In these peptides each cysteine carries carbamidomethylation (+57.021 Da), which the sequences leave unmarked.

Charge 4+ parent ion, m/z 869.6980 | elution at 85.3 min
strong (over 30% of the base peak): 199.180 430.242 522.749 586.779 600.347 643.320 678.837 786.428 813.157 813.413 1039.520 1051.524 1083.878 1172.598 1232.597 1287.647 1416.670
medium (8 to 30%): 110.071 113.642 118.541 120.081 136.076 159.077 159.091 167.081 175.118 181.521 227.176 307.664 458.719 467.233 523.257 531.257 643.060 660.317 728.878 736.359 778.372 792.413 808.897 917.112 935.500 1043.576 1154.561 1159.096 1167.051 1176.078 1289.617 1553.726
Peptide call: LLPPQAEHQQQQLAVQLHEDEGSLWGLPASR
Chance of being right: 90%
Other contenders: n/a
Modified residues: none | Error: -0.4 ppm | Backbone bonds with an ion: 12 of 30 | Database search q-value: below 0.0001 | Organism: Toxoplasma gondii | Observed mass: 3474.763 Da
What each peak is: 110.071 is immonium H, 159.077 is internal-AS, 159.091 is immonium W, 175.118 is y1, 199.180 is a2, 227.176 is b2, 430.242 is y4, 600.347 is y6, 786.428 is y7, 813.157 is y29^4, 813.413 is y29^4+i, 1039.520 is y19^2, 1043.576 is y10, 1051.524 is y28^3, 1083.878 is y29^3, 1159.096 is y21-NH3^2, 1172.598 is y11, 1287.647 is y12, 1416.670 is y13, 1553.726 is y14

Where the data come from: The sample originates from Toxoplasma gondii ME49. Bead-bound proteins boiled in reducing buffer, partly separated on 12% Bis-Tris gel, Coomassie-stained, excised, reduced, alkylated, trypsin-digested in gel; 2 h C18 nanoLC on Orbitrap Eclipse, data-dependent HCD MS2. Experimental condition: strain: ME49; extract: in-gel tryptic digest. Enzyme: trypsin. MS/MS acquired on Orbitrap Eclipse.